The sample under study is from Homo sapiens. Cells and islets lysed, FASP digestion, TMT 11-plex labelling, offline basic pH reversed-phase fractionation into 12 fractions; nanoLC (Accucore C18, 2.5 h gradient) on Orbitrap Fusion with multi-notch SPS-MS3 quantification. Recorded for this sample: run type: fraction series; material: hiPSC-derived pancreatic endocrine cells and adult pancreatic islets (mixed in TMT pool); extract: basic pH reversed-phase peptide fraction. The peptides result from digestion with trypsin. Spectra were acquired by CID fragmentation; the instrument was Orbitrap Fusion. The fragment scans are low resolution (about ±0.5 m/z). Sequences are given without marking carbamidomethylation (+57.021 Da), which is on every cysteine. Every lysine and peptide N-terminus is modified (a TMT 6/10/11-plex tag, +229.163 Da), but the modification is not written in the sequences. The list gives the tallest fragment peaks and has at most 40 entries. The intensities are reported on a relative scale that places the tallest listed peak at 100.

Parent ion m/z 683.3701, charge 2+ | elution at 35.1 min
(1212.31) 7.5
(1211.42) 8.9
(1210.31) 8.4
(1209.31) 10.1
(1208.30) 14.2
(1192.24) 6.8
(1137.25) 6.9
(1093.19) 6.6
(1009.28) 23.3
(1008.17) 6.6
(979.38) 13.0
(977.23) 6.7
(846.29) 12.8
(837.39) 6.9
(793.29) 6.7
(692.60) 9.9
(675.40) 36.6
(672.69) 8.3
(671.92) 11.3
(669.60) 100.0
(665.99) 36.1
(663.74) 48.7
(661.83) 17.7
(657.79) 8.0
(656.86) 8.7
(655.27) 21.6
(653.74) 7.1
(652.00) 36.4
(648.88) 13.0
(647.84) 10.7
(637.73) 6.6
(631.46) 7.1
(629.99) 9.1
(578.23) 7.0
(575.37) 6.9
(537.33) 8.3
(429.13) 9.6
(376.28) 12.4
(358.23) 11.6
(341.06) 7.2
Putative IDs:
#1 QYGITGENVR [very likely]
Monoisotopic mass: 1364.7251 Da
Precursor mass error: +0.4 ppm
Backbone bonds with an ion: 3 of 9
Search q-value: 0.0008
Source protein: CDK5 regulatory subunit-associated protein 3 (CDK5RAP3, Q96JB5)
Species: Homo sapiens
Order not shown by the fragments: Y2-G3, T5-R10
Fragment matches:
(1212.31) 7.5 = none
(1211.42) 8.9 = none
(1210.31) 8.4 = none
(1209.31) 10.1 = none
(1208.30) 14.2 = none
(1192.24) 6.8 = none
(1137.25) 6.9 = none
(1093.19) 6.6 = none
(1009.28) 23.3 = none
(1008.17) 6.6 = none
(979.38) 13.0 = none
(977.23) 6.7 = none
(846.29) 12.8 = none
(837.39) 6.9 = none
(793.29) 6.7 = none
(692.60) 9.9 = none
(675.40) 36.6 = y6
(672.69) 8.3 = none
(671.92) 11.3 = none
(669.60) 100.0 = none
(665.99) 36.1 = none
(663.74) 48.7 = none
(661.83) 17.7 = none
(657.79) 8.0 = none
(656.86) 8.7 = none
(655.27) 21.6 = none
(653.74) 7.1 = none
(652.00) 36.4 = none
(648.88) 13.0 = none
(647.84) 10.7 = none
(637.73) 6.6 = none
(631.46) 7.1 = none
(629.99) 9.1 = none
(578.23) 7.0 = b3
(575.37) 6.9 = none
(537.33) 8.3 = none
(429.13) 9.6 = none
(376.28) 12.4 = none
(358.23) 11.6 = b1
(341.06) 7.2 = none